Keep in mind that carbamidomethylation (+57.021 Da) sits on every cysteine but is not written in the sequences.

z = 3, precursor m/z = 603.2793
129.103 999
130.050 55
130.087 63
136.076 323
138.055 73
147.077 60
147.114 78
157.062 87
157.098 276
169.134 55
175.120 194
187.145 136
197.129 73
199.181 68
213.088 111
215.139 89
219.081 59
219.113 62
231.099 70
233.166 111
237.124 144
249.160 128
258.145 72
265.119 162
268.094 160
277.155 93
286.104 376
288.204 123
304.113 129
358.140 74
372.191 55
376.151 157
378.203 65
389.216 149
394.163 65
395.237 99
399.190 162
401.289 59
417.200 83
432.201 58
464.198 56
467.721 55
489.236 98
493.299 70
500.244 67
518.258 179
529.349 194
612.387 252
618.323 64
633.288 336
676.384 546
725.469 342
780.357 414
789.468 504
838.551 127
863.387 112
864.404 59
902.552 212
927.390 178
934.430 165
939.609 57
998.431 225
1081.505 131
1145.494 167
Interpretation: GVETYLFAM[Oxidation]FDENQK (99%)
Chemical formula: C81H118N18O27S; Matched intensity: 44%; Cleavages seen: 9 of 14
Assignments: 129.103 is a2, 780.357 is y6, 633.288 is y5, 136.076 is Imm-Y, 157.098 is b2, 998.431 is y8, 518.258 is y4, 927.390 is y7, 1145.494 is y9, 934.430 is y8-CH4SO, 376.151 is int(ETY-H2O), 389.216 is y3, 1081.505 is y9-CH4SO, 863.387 is y7-CH4SO, 147.114 is y1, 258.145 is a3, 500.244 is y4-H2O, 394.163 is int(ETY), 378.203 is int(TYL), 130.087 is y1-NH3, 432.201 is y7-CH4SO^2, 464.198 is y7^2, 372.191 is y3-NH3

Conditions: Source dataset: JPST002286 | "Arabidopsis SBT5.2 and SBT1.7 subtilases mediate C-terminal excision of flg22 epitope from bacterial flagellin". Conditions of this sample: organism: Arabidopsis thaliana; strain: Columbia; material: submerged culture medium; genotype: wild type; medium: B5 liquid medium with 1% sucrose; extract: Lys-C/trypsin digest. Cleavage enzyme: trypsin. Mass spectrometer: Q Exactive. Fragmentation method: HCD.